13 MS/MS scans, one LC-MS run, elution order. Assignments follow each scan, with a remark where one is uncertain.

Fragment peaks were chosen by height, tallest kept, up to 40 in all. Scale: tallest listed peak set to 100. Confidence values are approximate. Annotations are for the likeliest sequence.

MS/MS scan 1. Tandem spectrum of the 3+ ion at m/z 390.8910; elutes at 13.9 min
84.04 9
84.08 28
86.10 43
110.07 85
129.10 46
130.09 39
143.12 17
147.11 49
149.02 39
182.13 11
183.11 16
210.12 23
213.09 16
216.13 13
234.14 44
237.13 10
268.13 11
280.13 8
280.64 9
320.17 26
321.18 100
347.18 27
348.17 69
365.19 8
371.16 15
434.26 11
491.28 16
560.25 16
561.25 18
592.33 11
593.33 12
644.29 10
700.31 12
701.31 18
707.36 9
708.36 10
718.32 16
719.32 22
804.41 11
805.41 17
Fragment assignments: 434.26 (y7++)
Best match: TTTTPGRK[+56.0262]PR, long shot, 35% / STPVNVPISQK isolated at M+1, long shot, 15%
The fragments do not clearly separate these candidates.
Neutral mass: 1169.651 Da

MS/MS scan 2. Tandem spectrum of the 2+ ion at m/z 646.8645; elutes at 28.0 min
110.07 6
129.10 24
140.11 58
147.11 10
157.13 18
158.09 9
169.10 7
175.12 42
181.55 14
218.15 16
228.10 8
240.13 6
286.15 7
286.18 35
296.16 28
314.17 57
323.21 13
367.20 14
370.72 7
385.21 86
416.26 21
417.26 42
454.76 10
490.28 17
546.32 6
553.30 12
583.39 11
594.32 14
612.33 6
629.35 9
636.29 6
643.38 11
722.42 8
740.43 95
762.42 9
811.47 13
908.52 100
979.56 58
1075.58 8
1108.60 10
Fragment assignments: 129.10 (y1-H2O), 147.11 (y1), 157.13 (a1), 169.10 (internal AP), 218.15 (y2), 240.13 (internal APA), 286.18 (a2), 296.16 (b2-H2O), 314.17 (b2), 323.21 (internal PPK), 367.20 (b3-H2O), 370.72 (y7++), 385.21 (b3), 454.76 (y9++), 490.28 (y10++), 553.30 (b5), 594.32 (internal PPKAEA), 643.38 (y6), 722.42 (y7-H2O), 740.43 (y7), 811.47 (y8), 908.52 (y9), 979.56 (y10), 1075.58 (b10), 1108.60 (y11)
Best match: K[+56.0262]EAPAPPKAEAK, very likely, 85% / [+56.0262]-KEAPAPPKAEAK, long shot, 5%
Too few site-determining ions to place the modification firmly.
Molecular formula: C58H97N15O18 | Mass error: +0.7 ppm | Cleavages seen: 8 of 11 | Organism: Homo sapiens | Neutral mass: 1291.714 Da

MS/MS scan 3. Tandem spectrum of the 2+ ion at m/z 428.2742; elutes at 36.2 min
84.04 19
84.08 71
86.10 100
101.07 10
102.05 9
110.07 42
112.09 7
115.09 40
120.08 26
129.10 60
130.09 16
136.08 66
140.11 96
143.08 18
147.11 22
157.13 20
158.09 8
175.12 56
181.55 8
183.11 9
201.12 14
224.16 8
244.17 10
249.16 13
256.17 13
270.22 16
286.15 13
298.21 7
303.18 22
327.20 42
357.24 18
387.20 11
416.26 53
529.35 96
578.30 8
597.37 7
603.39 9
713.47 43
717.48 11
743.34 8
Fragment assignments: 84.04 (Q-NH3 immonium), 86.10 (L/I immonium), 101.07 (Q immonium), 112.09 (R-NH3 immonium), 115.09 (a2), 143.08 (b2), 158.09 (y1-NH3), 175.12 (y1), 256.17 (internal AK[+56.0262]), 270.22 (internal K[+56.0262]L-CO), 286.15 (y2-NH3), 298.21 (internal K[+56.0262]L), 303.18 (y2), 327.20 (b3), 357.24 (y5++), 416.26 (y3), 529.35 (y4), 713.47 (y5)
Best match: AAK[+56.0262]LIQR, very likely, 90%
Molecular formula: C38H70N12O10 | Mass error: +0.1 ppm | Cleavages seen: 5 of 6 | Neutral mass: 854.534 Da

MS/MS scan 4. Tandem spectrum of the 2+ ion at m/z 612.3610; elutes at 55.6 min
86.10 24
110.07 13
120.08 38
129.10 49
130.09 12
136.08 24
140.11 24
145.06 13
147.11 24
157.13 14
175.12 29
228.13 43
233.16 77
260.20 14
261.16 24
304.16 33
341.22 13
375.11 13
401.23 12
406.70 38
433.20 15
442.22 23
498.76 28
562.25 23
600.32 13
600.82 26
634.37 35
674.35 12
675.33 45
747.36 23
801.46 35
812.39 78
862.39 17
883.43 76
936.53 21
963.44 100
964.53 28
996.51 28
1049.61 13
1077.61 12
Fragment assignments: 86.10 (L/I immonium), 129.10 (y1-H2O), 130.09 (y1-NH3), 136.08 (Y immonium), 147.11 (y1), 260.20 (y2), 401.23 (b6++), 801.46 (b6), 936.53 (a7), 964.53 (b7), 1049.61 (y8-H2O), 1077.61 (b8)
Best match: RYLSPK[+56.0262]YIK, long shot, 35%
Neutral mass: 1222.707 Da

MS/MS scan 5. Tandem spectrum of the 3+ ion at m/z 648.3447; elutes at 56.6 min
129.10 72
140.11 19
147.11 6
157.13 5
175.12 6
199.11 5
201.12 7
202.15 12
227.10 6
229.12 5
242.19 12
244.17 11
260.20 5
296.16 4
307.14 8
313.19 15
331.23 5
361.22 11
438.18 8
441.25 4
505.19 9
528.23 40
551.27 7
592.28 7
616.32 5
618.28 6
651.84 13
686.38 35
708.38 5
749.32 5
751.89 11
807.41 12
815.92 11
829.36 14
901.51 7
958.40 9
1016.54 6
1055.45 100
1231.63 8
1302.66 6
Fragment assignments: 157.13 (a1), 175.12 (y1), 296.16 (b2-NH3), 313.19 (b2), 361.22 (y3), 441.25 (b3), 616.32 (y12++), 651.84 (y13++), 686.38 (y6), 708.38 (y14++), 751.89 (y15++), 807.41 (y16-NH3++), 815.92 (y16++), 901.51 (y8), 1016.54 (y9), 1231.63 (y12), 1302.66 (y13)
Best match: K[+56.0262]QQSIAGSADSKPIDVSR, very likely, 85%
Molecular formula: C81H139N25O30 | Mass error: +0.2 ppm | Cleavages seen: 10 of 17 | Organism: Homo sapiens | Neutral mass: 1942.012 Da

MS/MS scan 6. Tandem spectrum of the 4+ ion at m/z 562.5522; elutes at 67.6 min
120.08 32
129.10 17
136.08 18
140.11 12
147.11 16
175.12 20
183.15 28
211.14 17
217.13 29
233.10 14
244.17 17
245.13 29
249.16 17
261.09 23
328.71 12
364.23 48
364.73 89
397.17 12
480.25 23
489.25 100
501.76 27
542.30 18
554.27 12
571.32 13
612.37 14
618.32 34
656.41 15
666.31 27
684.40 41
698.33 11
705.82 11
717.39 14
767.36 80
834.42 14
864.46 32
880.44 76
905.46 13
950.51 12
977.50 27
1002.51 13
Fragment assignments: 129.10 (y1-H2O), 147.11 (y1), 244.17 (y2), 542.30 (b6), 1002.51 (b18++)
Best match: GRGITGVEDK[+56.0262]ESWHGKPLPK, long shot, 15% / GRGITGVEDKESWHGK[+56.0262]PLPK, long shot, 10%
Too few site-determining ions to place the modification firmly.
Neutral mass: 2246.180 Da

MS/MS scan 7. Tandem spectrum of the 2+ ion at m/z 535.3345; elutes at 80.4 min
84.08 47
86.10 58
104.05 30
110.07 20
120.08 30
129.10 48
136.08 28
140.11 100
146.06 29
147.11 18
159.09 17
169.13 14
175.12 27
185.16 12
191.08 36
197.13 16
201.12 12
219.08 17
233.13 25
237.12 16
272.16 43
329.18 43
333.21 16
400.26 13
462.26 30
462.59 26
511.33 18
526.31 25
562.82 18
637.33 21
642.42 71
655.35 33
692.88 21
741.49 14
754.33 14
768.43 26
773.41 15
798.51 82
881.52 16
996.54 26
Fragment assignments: 84.08 (K-NH3 immonium), 86.10 (L/I immonium), 129.10 (y1-H2O), 147.11 (y1), 272.16 (b2), 329.18 (b3), 333.21 (y3), 642.42 (y6), 741.49 (y7), 798.51 (y8)
Best match: SK[+56.0262]GVPVISVK, very likely, 90%
Molecular formula: C49H88N12O14 | Mass error: +0.1 ppm | Cleavages seen: 5 of 9 | Organism: Homo sapiens | Neutral mass: 1068.654 Da

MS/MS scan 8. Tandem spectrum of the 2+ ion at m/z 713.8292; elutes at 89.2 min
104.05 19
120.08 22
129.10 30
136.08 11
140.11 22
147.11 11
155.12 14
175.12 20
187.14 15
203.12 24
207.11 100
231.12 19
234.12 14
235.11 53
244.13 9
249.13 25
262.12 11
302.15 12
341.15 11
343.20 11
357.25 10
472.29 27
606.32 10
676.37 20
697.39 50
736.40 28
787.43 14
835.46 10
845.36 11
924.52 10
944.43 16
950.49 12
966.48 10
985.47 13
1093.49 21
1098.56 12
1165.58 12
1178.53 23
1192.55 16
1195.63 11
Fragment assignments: 104.05 (M immonium), 120.08 (F immonium), 207.11 (a2), 231.12 (y2-H2O), 235.11 (b2), 249.13 (y2), 343.20 (internal VDK), 676.37 (b6), 1093.49 (y10), 1178.53 (b11), 1192.55 (y11)
Best match: SFVDKVGESNN[+0.9840]MV, toss-up, 40% / SFVDKVGESN[+0.9840]NMV, long shot, 30%
Too few site-determining ions to place the modification firmly.
Neutral mass: 1425.644 Da

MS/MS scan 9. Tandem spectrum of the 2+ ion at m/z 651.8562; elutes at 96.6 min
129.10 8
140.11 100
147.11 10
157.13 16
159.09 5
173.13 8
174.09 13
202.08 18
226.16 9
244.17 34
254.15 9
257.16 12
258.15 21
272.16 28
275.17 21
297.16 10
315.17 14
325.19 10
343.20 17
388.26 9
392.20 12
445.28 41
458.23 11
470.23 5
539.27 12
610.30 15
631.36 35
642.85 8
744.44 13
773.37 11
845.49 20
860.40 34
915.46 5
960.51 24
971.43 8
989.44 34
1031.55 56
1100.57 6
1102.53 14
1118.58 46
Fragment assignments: 129.10 (y1-H2O), 147.11 (y1), 157.13 (a1), 159.09 (W immonium), 244.17 (a2), 254.15 (b2-H2O), 257.16 (y2-H2O), 258.15 (y2-NH3), 272.16 (b2), 275.17 (y2), 325.19 (b3-H2O), 343.20 (b3), 388.26 (y3), 445.28 (y4), 458.23 (b4), 631.36 (y5), 642.85 (p-H2O++), 744.44 (y6), 845.49 (y7), 915.46 (b8), 960.51 (y8), 1031.55 (y9), 1100.57 (y10-H2O), 1118.58 (y10)
Best match: K[+56.0262]SADTLWGIQK, very likely, 85% / [+56.0262]-KSADTLWGIQK, long shot, 5%
Too few site-determining ions to place the modification firmly.
Molecular formula: C59H95N15O18 | Mass error: -0.1 ppm | Cleavages seen: 10 of 10 | Organism: Homo sapiens | Neutral mass: 1301.698 Da

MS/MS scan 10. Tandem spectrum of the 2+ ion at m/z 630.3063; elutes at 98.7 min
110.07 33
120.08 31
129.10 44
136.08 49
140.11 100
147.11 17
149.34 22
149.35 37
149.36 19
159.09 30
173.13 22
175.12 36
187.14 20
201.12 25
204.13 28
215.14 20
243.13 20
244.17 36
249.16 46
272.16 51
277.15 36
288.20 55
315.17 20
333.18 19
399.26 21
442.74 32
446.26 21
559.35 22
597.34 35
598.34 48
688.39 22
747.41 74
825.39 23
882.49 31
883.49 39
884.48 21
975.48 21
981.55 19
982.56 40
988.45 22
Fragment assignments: 110.07 (H immonium), 136.08 (Y immonium), 159.09 (W immonium), 244.17 (a2), 272.16 (b2), 825.39 (y7), 988.45 (y8)
Best match: SK[+56.0262]YPWHDTLG, long shot, 30%
Neutral mass: 1258.598 Da

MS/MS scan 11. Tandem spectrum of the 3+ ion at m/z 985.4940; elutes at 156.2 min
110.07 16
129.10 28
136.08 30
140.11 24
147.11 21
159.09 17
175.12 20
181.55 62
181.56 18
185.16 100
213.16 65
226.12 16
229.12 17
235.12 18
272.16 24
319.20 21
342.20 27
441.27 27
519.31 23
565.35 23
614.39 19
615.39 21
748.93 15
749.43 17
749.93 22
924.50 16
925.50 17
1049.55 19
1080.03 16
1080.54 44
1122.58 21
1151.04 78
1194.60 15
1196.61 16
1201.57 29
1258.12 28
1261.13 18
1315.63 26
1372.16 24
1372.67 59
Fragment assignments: 129.10 (y1-H2O), 136.08 (Y immonium), 147.11 (y1), 159.09 (W immonium), 185.16 (a2), 213.16 (b2), 272.16 (internal TVA), 319.20 (y3), 342.20 (internal ILD), 441.27 (b4), 519.31 (y5), 1049.55 (y10), 1196.61 (y11)
Best match: VILDLTPNYRGENSWFSTQVDTVATK, very likely, 90%
Molecular formula: C132H204N34O43 | Mass error: -7.4 ppm | Cleavages seen: 7 of 25 | Neutral mass: 2953.460 Da

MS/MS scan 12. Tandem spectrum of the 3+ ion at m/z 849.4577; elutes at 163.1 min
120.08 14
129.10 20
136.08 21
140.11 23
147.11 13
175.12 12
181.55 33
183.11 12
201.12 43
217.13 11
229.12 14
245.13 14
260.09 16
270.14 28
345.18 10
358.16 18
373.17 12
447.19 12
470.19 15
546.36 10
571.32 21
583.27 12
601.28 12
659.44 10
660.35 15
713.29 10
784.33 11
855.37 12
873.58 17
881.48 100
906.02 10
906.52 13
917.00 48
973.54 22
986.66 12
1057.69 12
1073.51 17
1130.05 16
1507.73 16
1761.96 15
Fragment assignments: 129.10 (y1-H2O), 136.08 (Y immonium), 147.11 (y1), 201.12 (a2), 229.12 (b2), 260.09 (internal SDG), 373.17 (internal SDGI), 447.19 (internal PGYE), 470.19 (b5-H2O), 546.36 (y4), 583.27 (b6-H2O), 601.28 (b6), 659.44 (y5), 873.58 (y7), 881.48 (y15++), 917.00 (y16++), 973.54 (y17++), 986.66 (y8), 1057.69 (y9), 1761.96 (y15)
Best match: EVSDGIIAPGYEEEALTILSK[+56.0262]KK, long shot, 30% / EVSDGIIAPGYEEEALTILSKK[+56.0262]K, long shot, 10%
Too few site-determining ions to place the modification firmly.
Neutral mass: 2545.351 Da

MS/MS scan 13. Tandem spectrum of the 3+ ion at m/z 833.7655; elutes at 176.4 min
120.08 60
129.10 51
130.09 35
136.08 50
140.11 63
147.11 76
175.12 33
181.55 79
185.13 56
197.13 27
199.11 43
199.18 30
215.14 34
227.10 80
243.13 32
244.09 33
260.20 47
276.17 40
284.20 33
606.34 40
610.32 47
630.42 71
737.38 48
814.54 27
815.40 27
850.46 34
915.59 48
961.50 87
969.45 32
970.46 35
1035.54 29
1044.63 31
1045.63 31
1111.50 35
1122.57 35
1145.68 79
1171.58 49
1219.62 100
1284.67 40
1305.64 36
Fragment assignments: 120.08 (F immonium), 129.10 (y1-H2O), 130.09 (y1-NH3), 136.08 (Y immonium), 147.11 (y1), 185.13 (b2), 260.20 (y2), 284.20 (b3), 630.42 (y6), 814.54 (y7), 915.59 (y8), 1044.63 (y9), 1045.63 (y9 isotope), 1145.68 (y10)
Best match: IAVYSC[+57.0215]PFDGMITETK[+56.0262]GTVLIK, toss-up, 40%
Neutral mass: 2498.275 Da

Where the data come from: The study covers Escherichia coli and Homo sapiens. The sample: strain: A549; material: cells; treatment: no fixation; dose: 1 mM labeling reagent; time: 30 min labeling; medium: Ham's F-12K with 10% FBS. The protease here was trypsin. MS instrument: Orbitrap Eclipse | fragmentation: HCD.